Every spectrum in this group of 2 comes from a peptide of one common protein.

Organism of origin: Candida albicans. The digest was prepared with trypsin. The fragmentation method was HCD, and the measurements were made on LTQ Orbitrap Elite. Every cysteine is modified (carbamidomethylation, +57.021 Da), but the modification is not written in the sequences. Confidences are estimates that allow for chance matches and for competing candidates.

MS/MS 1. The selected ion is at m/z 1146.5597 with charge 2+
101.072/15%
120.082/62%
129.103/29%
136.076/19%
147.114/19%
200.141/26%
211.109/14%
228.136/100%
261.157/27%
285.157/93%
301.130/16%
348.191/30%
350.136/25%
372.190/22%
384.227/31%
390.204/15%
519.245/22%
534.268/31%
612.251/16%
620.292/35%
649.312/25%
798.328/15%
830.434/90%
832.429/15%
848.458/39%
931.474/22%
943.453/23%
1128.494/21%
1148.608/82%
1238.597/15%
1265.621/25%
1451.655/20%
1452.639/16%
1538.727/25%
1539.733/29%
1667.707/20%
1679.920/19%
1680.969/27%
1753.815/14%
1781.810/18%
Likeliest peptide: NLGVQLESGEGYNTPLTEENK
Assignment confidence: almost certain
Not ruled out: none
Ion assignments:
101.07 Q immonium
129.10 y1-H2O
136.08 Y immonium
147.11 y1
200.14 a2
211.11 b2-NH3
228.14 b2
261.16 y2
285.16 b3
350.14 internal-EGY
372.19 y3-H2O
384.23 b4
390.20 y3
519.25 y4
620.29 y5
830.43 y7
931.47 y8
1265.62 y11
1451.66 y13
1538.73 y14
1539.73 y14 iso1

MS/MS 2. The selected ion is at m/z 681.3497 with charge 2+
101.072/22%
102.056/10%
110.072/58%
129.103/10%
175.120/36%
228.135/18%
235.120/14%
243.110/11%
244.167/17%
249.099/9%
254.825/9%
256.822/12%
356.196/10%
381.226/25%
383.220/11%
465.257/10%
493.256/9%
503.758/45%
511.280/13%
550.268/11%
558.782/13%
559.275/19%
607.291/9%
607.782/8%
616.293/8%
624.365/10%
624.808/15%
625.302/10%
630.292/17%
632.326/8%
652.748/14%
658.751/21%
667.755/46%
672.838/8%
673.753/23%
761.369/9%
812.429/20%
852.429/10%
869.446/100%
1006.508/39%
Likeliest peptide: INQHGGMIQAHR
Assignment confidence: almost certain
Not ruled out: none
Ion assignments:
101.07 Q immonium
110.07 H immonium
175.12 y1
228.14 b2
243.11 internal-NQ
356.20 b3
383.22 y3
465.26 a4
493.26 b4
503.76 y9(2+)
511.28 y4
550.27 b5
559.28 y10-NH3(2+)
607.29 b6
616.29 y11-NH3(2+)
624.37 y5
624.81 y11(2+)
672.84 p-NH3(2+)
812.43 y7
852.43 y8-NH3
869.45 y8
1006.51 y9

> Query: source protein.
Glucose-signaling factor 2 (CAALFM_C100210CA, A0A1D8PC56).

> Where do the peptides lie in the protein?
INQHGGMIQAHR (257-268), NLGVQLESGEGYNTPLTEENK (277-297).

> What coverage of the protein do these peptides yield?
A total of 33 of 384 residues (9%).